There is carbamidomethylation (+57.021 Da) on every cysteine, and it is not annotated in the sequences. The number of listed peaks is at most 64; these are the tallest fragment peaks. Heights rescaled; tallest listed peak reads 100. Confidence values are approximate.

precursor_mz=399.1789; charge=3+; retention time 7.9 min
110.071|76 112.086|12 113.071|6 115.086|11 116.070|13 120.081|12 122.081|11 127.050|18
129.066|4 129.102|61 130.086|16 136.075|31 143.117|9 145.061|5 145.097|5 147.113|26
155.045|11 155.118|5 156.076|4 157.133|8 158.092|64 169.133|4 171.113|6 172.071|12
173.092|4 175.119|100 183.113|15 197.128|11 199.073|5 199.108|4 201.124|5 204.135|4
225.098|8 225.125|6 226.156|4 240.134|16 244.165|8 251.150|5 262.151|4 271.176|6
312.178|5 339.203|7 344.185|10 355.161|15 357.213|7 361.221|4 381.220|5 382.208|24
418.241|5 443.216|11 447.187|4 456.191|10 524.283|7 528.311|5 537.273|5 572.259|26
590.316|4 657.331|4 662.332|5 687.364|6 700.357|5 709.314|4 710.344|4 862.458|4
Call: GNIDSHEMHR
Est. probability: 99%
Mods: none; Molecular formula: C47H74N18O17S; Intensity explained: 44%; Bonds covered: 7 of 9; Stretches of unproven order: G1-N2, D4-S5
Identified fragments:
mz,ion
110.07,imm. H
112.09,imm. R-NH3
155.05,b(2)-NH3
158.09,y(1)-NH3
172.07,b(2)
175.12,y(1)
225.10,int SH
312.18,y(2)
355.16,y(5) 2+
443.22,y(3)
447.19,y(7)-H2O 2+
456.19,y(7) 2+
572.26,y(4)
709.31,y(5)

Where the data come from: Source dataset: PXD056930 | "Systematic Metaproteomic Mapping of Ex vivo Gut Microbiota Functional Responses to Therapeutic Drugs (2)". The study tests how 312 therapeutic compounds affect the metaproteomes of six ex vivo cultured human gut microbiota, looking at functional redundancy and antimicrobial resistance proteins. This deposit holds two label-free runs from the drug-screen plates. Sample details: organism: human gut metagenome; material: feces (ex vivo cultured gut microbiota). Peptides were generated by digestion with trypsin. Fragment spectra were generated by HCD and measured on Orbitrap Exploris 480.